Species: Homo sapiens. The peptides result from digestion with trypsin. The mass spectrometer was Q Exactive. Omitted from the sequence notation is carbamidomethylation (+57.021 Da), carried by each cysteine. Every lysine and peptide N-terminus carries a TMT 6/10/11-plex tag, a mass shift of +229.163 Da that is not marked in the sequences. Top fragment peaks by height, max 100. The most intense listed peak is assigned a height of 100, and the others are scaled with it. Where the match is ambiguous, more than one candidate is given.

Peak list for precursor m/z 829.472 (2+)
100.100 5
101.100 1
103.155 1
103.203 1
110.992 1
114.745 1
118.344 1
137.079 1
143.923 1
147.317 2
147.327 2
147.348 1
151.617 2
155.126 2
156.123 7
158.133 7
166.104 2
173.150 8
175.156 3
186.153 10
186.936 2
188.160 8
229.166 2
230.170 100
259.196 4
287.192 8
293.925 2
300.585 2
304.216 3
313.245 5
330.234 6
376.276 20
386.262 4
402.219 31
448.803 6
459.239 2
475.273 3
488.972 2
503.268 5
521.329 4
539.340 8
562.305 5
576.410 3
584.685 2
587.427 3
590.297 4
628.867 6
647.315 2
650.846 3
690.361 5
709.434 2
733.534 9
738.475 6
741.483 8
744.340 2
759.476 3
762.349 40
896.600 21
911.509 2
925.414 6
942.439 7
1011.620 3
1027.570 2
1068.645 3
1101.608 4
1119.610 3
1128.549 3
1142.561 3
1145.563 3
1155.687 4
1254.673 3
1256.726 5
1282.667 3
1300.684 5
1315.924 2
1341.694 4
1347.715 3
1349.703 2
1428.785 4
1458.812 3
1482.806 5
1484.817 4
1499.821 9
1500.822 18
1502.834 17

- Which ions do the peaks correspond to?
  230.170,cleaved tag
259.196,a1
287.192,b1
376.276,y1
402.219,b2
475.273,a3
503.268,b3
562.305,a4
590.297,b4
628.867,y7++
647.315,b5
733.534,y2
744.340,b6-H2O
762.349,b6
896.600,y3
925.414,b7
1011.620,y4
1068.645,y5
1155.687,y6
1254.673,a8
1256.726,y7
1282.667,b8

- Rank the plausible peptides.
  - GDTSGDYKK: very high

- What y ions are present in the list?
  y1, y2, y3, y4, y5, y6 and y7.

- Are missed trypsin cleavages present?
  The sequence shows 1: after K8.